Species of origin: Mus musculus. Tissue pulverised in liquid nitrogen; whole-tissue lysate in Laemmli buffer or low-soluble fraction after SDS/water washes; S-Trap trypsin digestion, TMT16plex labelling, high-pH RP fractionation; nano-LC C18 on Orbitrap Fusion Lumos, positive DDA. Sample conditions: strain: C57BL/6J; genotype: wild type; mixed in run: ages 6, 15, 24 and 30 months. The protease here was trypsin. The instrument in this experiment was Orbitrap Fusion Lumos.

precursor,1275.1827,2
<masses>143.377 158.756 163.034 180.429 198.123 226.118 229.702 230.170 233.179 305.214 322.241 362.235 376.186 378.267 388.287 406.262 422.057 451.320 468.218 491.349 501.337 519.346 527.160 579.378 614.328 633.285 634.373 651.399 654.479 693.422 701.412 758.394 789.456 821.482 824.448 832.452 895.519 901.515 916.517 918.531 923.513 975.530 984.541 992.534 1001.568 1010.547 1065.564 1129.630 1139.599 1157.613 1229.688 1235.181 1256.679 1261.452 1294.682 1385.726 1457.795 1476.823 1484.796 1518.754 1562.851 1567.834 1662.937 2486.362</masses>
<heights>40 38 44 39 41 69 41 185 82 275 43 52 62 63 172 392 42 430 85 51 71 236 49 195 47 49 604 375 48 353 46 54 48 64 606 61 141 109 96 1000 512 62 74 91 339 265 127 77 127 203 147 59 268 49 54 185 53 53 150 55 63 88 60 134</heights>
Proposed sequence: (tmtpro)-TIDW(kyn)VSFVEVM(ox)PQNQK(tmtpro)
Confidence: probable
Formula: C102[13C]14H183N23[15N]4O34S
Calculated monoisotopic mass: 2548.3493 Da
Matched intensity: 75%
Bonds covered: 15 of 15
Protein match: ATP synthase peripheral stalk subunit d, mitochondrial (Atp5pd, Q9DCX2)
Taxon: Mus musculus
Precursor neutral mass: 2548.351 Da
Order not shown by the fragments: none
Identified fragments: 451.320: y1+ +K(tmtpro), 579.378: y2+ +Q, 693.422: y3+ +N, 821.482: y4+ +Q, 918.531: y5+ +P, 1065.564: y6+ +M(ox), 406.262: b1+ +(tmtpro)-T, 519.346: b2+ +I, 634.373: b3+ +D, 824.448: b4+ +W(kyn), 923.513: b5+ +V, 1010.547: b6+ +S, 1157.613: b7+ +F, 1256.679: b8+ +V, 1385.726: b9+ +E, 1484.796: b10+ +V, 1001.568: y6-CH4SO+, 1229.688: y8-CH4SO+, 1562.851: y11-CH4SO+, 501.337: b2-H2O+, 992.534: b6-H2O+, 1139.599: b7-H2O+, 1567.834: b11-CH4SO+, 378.267: a1+, 491.349: a2+, 895.519: a5+, 198.123: internal PQ-CO, 226.118: internal PQ, 376.186: internal FVE, 468.218: internal PQNQ, 305.214: cleaved tag